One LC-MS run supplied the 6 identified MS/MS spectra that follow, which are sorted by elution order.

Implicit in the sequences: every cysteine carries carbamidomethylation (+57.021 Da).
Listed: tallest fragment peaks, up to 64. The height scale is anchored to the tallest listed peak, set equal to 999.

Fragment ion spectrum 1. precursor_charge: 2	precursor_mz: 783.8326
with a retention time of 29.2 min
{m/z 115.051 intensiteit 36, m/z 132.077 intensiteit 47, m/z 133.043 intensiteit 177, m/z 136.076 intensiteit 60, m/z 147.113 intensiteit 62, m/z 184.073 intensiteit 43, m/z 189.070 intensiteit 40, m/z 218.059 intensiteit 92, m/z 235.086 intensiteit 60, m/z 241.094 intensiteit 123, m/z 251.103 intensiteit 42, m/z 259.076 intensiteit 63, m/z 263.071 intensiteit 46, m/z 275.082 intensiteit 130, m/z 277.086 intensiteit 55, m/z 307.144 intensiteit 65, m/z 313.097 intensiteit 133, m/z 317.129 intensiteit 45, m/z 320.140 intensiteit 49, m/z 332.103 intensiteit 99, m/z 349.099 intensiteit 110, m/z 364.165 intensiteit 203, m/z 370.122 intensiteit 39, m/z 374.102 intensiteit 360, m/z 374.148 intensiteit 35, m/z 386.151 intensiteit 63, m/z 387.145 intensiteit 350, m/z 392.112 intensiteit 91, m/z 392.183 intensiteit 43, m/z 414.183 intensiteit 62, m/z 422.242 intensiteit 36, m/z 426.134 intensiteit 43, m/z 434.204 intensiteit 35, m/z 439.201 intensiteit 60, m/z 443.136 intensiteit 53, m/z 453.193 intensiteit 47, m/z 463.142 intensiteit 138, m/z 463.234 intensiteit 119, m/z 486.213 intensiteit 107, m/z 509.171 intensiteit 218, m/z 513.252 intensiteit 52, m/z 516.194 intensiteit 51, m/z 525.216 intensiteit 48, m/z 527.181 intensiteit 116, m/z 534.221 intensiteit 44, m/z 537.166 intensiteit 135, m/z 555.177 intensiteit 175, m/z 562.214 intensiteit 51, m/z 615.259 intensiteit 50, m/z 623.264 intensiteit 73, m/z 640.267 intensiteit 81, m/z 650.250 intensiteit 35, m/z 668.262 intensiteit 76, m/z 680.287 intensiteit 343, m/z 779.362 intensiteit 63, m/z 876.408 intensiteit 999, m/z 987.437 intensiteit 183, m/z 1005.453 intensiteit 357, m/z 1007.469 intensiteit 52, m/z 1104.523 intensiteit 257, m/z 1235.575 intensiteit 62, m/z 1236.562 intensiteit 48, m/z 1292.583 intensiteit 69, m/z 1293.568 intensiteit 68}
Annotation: 876.408 y8; 1005.453 y9; 680.287 y6; 1104.523 y10; 364.165 y3; 987.437 y9-18; 133.043 immonium C(cam); 463.142 b5; 275.082 b3; 463.234 y4; 349.099 int(CGM); 332.103 b4; 218.059 int(GC); 623.264 y5; 1292.583 y12; 307.144 y2; 779.362 y7; 414.183 int(PVGC); 147.113 y1; 513.252 int(PVGCV); 562.214 b6; 317.129 int(VGC); 534.221 a6; 189.070 int(GM); 115.051 b2; 374.148 int(GCVG)
Best candidate: GGCGMVEPVGCVGCK
How sure: firm, 99%

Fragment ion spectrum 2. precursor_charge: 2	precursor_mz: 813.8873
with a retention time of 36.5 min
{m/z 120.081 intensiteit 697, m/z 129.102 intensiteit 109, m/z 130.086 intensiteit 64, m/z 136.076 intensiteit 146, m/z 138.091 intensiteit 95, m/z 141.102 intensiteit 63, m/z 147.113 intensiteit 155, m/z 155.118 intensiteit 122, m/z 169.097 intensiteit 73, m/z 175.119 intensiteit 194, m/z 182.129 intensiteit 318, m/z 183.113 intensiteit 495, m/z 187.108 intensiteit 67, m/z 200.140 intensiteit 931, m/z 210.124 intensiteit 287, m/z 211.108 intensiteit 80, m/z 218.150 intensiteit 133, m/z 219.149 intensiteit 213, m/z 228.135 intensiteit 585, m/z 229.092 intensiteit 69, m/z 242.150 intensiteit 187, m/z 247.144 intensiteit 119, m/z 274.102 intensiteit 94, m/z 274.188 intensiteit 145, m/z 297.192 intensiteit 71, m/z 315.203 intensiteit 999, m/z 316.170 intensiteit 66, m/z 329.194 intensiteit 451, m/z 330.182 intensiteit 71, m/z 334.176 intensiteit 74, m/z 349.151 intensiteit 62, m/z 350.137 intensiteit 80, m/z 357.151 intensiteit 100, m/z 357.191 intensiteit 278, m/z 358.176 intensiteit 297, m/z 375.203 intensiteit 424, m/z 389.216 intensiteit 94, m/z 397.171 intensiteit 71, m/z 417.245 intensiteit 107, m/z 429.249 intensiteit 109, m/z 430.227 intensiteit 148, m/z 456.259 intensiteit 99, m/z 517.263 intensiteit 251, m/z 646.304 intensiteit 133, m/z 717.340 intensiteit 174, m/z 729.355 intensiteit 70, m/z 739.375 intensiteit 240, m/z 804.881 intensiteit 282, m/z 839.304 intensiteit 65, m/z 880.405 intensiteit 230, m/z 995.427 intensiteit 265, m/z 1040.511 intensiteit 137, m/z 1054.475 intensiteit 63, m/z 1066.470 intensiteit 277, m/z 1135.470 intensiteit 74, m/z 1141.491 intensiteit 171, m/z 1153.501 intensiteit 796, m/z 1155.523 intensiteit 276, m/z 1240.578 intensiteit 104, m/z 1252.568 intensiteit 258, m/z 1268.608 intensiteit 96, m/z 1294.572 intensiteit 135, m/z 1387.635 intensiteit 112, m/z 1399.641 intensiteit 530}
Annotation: 315.203 y3; 200.140 a2; 1153.501 y11; 120.081 immonium F; 228.135 b2; 1399.641 y13; 375.203 b3; 358.176 b3-17; 210.124 b2-18; 804.881 prec-18(2+); 357.191 b3-18; 1066.470 y10; 995.427 y9; 1252.568 y12; 517.263 y5; 880.405 y8; 219.149 int(VF-28); 717.340 y7; 147.113 y1; 430.227 y4; 136.076 immonium Y; 1294.572 b12-18; 646.304 y6; 218.150 y2; 247.144 int(VF); 129.102 y1-18; 456.259 b4-18; 274.102 int(SAD); 350.137 int(ADY); 211.108 b2-17; 334.176 int(FVS); 169.097 int(PA); 297.192 y3-18; 729.355 b7-18; 187.108 int(VS); 130.086 y1-17; 141.102 int(PA-28)
Best candidate: QVFVSADYAESDPAK
How sure: firm, 99%

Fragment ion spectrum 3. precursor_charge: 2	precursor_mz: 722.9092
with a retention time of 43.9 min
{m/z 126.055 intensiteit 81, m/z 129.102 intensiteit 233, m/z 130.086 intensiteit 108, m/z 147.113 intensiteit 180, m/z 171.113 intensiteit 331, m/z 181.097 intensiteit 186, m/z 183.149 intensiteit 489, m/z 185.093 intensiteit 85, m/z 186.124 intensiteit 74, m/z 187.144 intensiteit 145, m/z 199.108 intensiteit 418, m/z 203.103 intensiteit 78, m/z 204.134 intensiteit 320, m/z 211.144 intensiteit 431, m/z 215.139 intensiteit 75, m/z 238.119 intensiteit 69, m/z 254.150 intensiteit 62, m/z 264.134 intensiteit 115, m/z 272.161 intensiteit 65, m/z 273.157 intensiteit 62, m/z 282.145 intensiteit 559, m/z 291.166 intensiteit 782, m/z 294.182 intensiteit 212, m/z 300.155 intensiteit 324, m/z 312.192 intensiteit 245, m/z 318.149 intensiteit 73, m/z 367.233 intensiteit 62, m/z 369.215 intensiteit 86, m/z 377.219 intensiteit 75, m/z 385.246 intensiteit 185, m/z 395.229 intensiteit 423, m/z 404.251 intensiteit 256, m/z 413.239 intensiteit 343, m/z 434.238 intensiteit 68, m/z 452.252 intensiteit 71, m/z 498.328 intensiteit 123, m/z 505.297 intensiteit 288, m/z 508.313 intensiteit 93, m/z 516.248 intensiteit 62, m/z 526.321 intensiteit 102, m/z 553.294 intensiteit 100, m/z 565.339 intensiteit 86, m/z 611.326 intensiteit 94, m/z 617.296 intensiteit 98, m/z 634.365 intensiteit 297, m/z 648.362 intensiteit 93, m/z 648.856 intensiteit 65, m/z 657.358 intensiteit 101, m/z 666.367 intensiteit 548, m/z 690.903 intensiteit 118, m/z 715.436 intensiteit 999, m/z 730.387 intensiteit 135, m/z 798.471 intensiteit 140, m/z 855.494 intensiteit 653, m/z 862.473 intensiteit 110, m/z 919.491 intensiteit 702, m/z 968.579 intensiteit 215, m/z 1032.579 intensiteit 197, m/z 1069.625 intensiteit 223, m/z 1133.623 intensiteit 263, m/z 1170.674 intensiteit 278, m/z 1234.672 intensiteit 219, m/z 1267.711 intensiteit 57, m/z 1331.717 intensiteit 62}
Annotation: 715.436 y7; 291.166 y3; 919.491 y9; 855.494 y9-64; 282.145 int(PTT-18); 666.367 y13(2+); 183.149 a2; 211.144 b2; 395.229 b4-18; 199.108 int(PT); 413.239 b4; 171.113 int(IG); 300.155 int(PTT); 204.134 y2; 634.365 y13-64(2+); 505.297 y5; 1170.674 y12-64; 1133.623 y11; 404.251 y4; 312.192 b3; 129.102 y1-18; 1069.625 y11-64; 1234.672 y12; 968.579 y10-64; 294.182 b3-18; 1032.579 y10; 181.097 int(PT-18); 385.246 a4; 147.113 y1; 187.144 int(TI-28); 798.471 y8-64; 730.387 b7; 498.328 a5; 862.473 y8; 130.086 y1-17; 526.321 b5; 657.358 y13-18(2+); 617.296 int(PTTIGM(+15.99)); 508.313 b5-18; 565.339 b6-18; 185.093 int(TT-18); 203.103 int(TT); 215.139 int(TI); 186.124 y2-18; 318.149 int(IGM(+15.99)); 272.161 int(TIG); 254.150 int(TIG-18); 273.157 y3-18; 1331.717 y13
Best candidate: IPTTIGM(+15.99)PLTISGK
How sure: firm, 99%

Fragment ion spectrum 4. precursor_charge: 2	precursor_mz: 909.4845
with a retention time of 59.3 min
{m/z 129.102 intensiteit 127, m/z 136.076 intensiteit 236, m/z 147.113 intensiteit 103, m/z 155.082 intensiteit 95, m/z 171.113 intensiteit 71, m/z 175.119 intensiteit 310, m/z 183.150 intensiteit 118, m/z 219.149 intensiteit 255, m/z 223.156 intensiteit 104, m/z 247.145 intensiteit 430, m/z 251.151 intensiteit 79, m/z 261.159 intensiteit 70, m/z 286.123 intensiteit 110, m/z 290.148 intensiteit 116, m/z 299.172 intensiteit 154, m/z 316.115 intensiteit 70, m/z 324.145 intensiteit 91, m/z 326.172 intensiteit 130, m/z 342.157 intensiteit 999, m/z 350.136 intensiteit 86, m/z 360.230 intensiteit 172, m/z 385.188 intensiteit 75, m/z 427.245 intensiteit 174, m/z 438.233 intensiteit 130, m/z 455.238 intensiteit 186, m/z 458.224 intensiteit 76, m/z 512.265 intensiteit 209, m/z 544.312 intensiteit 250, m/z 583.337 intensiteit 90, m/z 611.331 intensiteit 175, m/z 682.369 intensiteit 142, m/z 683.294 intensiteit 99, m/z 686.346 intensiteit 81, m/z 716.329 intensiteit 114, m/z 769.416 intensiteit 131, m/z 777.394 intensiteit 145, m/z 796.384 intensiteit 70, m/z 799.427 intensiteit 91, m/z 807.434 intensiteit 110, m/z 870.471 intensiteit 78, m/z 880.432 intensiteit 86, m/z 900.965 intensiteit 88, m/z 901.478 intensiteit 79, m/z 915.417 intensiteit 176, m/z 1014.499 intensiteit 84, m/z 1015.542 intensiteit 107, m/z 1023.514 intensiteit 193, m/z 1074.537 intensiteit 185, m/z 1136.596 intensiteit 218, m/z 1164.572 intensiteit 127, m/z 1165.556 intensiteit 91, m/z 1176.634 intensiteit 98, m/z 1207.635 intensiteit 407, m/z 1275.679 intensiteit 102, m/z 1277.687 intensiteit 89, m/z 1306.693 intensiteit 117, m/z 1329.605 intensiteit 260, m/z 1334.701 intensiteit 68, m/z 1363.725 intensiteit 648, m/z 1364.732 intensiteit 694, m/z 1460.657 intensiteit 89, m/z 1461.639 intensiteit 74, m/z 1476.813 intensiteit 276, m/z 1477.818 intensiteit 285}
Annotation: 342.157 b3; 1364.732 y12 isotope; 1363.725 y12; 1207.635 y10; 175.119 y1; 1477.818 y13 isotope; 1476.813 y13; 136.076 immonium Y; 1136.596 y9; 512.265 b5; 1023.514 y8; 455.238 b4; 611.331 b6; 427.245 a4; 299.172 int(AIN); 682.369 b7; 1306.693 y11; 290.148 y2; 807.434 y14(2+); 223.156 int(HL-28); 324.145 b3-18; 583.337 a6; 900.965 prec-17(2+); 251.151 int(HL); 171.113 int(LG); 796.384 y6
Best candidate: FGHLGVAINLITYEDR
How sure: firm, 99%
Another precursor seems to contribute: VFLMGEEVAQYDGAYK/2 at m/z 910.43, with 147.113 y1; 247.145 b2; 360.230 b3; 438.233 y4; 716.329 y6; 915.417 y8; 1329.605 y12

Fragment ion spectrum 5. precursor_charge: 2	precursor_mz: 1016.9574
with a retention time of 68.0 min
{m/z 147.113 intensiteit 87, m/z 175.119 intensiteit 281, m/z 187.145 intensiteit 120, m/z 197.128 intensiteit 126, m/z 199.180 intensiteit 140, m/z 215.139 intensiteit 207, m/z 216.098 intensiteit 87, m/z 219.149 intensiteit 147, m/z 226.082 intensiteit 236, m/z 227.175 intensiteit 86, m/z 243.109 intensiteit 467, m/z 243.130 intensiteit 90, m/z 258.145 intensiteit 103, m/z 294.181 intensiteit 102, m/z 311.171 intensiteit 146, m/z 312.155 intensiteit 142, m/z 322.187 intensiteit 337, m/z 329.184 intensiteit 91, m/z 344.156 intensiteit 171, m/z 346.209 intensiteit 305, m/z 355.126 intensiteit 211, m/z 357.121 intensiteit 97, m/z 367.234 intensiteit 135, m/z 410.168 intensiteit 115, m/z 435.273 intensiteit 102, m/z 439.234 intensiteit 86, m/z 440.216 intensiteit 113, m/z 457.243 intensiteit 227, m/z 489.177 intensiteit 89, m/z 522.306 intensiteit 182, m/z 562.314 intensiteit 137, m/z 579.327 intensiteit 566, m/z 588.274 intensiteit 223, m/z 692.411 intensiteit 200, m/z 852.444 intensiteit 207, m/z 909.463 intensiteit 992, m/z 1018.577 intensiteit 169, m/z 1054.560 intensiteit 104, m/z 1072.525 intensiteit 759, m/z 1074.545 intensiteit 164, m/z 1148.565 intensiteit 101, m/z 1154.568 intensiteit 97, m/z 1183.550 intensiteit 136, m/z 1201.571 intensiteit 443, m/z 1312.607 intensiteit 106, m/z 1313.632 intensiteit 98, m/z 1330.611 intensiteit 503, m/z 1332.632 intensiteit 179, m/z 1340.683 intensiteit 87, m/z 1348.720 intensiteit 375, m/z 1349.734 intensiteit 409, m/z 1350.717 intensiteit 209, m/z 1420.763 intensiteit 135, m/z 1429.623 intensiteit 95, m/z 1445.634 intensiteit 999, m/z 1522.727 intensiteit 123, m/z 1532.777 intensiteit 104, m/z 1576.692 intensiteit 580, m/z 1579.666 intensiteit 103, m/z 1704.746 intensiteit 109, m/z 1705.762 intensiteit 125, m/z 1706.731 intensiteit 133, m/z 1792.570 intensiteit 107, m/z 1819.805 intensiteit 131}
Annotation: 1445.634 y12; 909.463 y8; 1072.525 y9; 1576.692 y13; 579.327 y5; 1330.611 y11; 243.109 int(NQ); 1201.571 y10; 322.187 y2; 175.119 y1; 457.243 b4; 588.274 b5; 215.139 b2; 852.444 y7; 692.411 y6; 522.306 y4; 344.156 int(TNQ); 311.171 b3-18; 312.155 b3-17; 1183.550 y10-18; 197.128 b2-18; 1705.762 y14 isotope; 187.145 a2; 440.216 b4-17; 1704.746 y14; 1312.607 y11-18; 258.145 int(LGS); 435.273 y3; 329.184 b3; 489.177 int(NQMD); 216.098 int(TN); 439.234 b4-18
Best candidate: LTNQMDEEYGCLGSLFR
How sure: firm, 99%

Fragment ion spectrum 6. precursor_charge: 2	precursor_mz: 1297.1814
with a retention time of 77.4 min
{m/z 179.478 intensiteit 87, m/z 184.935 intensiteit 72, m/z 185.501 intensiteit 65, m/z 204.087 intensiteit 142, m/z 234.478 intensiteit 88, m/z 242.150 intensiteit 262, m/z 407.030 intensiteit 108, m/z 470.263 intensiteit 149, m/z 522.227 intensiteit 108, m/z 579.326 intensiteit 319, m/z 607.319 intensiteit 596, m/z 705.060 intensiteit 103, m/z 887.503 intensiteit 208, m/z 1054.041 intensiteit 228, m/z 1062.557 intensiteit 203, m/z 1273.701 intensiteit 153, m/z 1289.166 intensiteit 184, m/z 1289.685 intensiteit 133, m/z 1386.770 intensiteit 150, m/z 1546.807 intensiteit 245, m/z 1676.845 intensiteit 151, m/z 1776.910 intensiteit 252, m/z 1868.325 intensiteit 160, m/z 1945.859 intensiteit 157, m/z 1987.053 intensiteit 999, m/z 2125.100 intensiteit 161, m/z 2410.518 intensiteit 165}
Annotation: 1987.053 y17; 607.319 b5; 579.326 a5; 242.150 b2; 1776.910 y15; 1546.807 y13; 1054.041 y18-17(2+); 887.503 y7; 1062.557 y18(2+); 1273.701 y11; 1386.770 y12; 470.263 b4
Best candidate: LQVEHPITECITGIDIVQQMLR
How sure: good, 90%

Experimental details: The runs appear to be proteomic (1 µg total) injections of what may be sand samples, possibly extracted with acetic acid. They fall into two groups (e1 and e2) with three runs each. Peptides were produced with trypsin as the protease. Fragmentation was carried out by HCD.